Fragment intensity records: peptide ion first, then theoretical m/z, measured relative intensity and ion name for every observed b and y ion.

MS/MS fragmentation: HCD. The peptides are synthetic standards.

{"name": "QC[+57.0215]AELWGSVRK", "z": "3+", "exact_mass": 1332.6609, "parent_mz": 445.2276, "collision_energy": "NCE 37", "mz_array": [147.11, 152.11, 201.64, 245.16, 273.67, 289.10, 303.21, 360.13, 366.71, 402.28, 423.25, 487.77, 489.18, 489.31, 523.29, 546.34, 594.28, 602.26, 732.42, 845.50, 974.54, 1045.58], "intensity_array": [3, 1, 1, 5, 5, 6, 5, 5, 6, 7, 3, 1, 8, 15, 2, 100, 1, 1, 31, 6, 1, 1], "ann": ["y1", "y2^2", "y3^2", "y4^2", "y5^2", "b2", "y2", "b3", "y6^2", "y3", "y7^2", "y8^2", "b4", "y4", "y9^2", "y5", "b10^2", "b5", "y6", "y7", "y8", "y9"]}

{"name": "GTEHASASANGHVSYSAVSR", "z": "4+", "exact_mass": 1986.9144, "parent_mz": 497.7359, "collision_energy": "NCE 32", "mz_array": [159.08, 175.12, 262.15, 361.22, 425.18, 432.26, 496.22, 503.26, 519.29, 531.77, 560.74, 583.25, 588.79, 610.28, 624.31, 653.79, 654.28, 667.83, 682.35, 741.32, 769.38, 778.84, 868.45], "intensity_array": [22, 38, 78, 100, 18, 98, 23, 16, 60, 14, 46, 21, 16, 29, 20, 28, 43, 24, 16, 17, 76, 9, 40], "ann": ["b2", "y1", "y2", "y3", "b4", "y4", "b5", "y9^2", "y5", "y10^2", "b12^2", "b6", "y11^2", "b13^2", "y12^2", "b14^2", "b7", "y13^2", "y6", "b8", "y7", "b16^2", "y8"]}

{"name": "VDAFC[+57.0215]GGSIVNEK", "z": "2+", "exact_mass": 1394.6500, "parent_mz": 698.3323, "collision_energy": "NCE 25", "mz_array": [147.11, 215.10, 276.16, 286.14, 390.20, 433.21, 482.23, 489.27, 555.77, 591.28, 593.24, 602.35, 648.80, 650.26, 689.38, 707.28, 746.40, 794.31, 803.43, 907.40, 963.46, 1006.47, 1110.52, 1120.51, 1181.56, 1249.55, 1296.59], "intensity_array": [8, 54, 9, 100, 45, 21, 34, 26, 33, 19, 10, 9, 5, 2, 11, 2, 20, 2, 98, 4, 99, 4, 25, 1, 13, 1, 6], "ann": ["y1", "b2", "y2", "b3", "y3", "b4", "y9^2", "y4", "y10^2", "y11^2", "b5", "y5", "y12^2", "b6", "y6", "b7", "y7", "b8", "y8", "b9", "y9", "b10", "y10", "b11", "y11", "b12", "y12"]}

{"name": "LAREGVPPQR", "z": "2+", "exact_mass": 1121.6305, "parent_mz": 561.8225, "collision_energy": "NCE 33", "mz_array": [175.12, 185.13, 341.23, 362.21, 469.76, 470.27, 497.28, 527.29, 626.36, 653.37, 782.42, 948.53], "intensity_array": [100, 10, 14, 17, 14, 11, 93, 17, 96, 25, 35, 54], "ann": ["y1", "b2", "b3", "b7^2", "y8^2", "b4", "y4", "b5", "b6", "y6", "y7", "b9"]}